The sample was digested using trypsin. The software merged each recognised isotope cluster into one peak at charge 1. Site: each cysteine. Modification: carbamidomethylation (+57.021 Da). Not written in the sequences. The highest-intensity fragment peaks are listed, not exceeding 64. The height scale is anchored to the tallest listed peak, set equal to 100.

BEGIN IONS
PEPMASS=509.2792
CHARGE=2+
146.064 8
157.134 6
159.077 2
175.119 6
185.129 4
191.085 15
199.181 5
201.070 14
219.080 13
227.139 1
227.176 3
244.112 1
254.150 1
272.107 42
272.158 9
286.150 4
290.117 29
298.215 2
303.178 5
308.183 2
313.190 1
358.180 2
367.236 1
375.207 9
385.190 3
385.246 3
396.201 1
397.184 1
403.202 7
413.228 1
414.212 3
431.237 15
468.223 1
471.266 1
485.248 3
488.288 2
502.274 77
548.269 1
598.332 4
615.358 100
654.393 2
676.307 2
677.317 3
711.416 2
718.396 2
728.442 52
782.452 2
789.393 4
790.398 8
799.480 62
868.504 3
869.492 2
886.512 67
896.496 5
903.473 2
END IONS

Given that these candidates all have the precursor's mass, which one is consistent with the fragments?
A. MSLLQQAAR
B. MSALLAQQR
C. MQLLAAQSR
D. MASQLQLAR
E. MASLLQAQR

MSALLAQQR, option B. Matched ions (b and y): 4 for A, 12 for B, 2 for C, 4 for D and 9 for E.

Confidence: very high
Marked peaks: 157.134 int. AL-28, 159.077 int. SA, 175.119 y1, 185.129 int. AL, 191.085 a2, 199.181 int. LL-28, 201.070 b2-18, 219.080 b2, 227.176 int. LL, 254.150 int. SAL-18, 272.107 b3-18, 272.158 int. SAL, 286.150 y2-17, 290.117 b3, 298.215 int. ALL, 303.178 y2, 308.183 y5^2, 313.190 int. LAQ, 375.207 a4, 385.190 b4-18, 385.246 int. SALL, 403.202 b4, 413.228 y3-18, 414.212 y3-17, 431.237 y3, 485.248 y4-17, 502.274 y4, 598.332 y5-17, 615.358 y5, 711.416 y6-17, 728.442 y6, 782.452 y7-17, 799.480 y7, 868.504 y8-18, 869.492 y8-17, 886.512 y8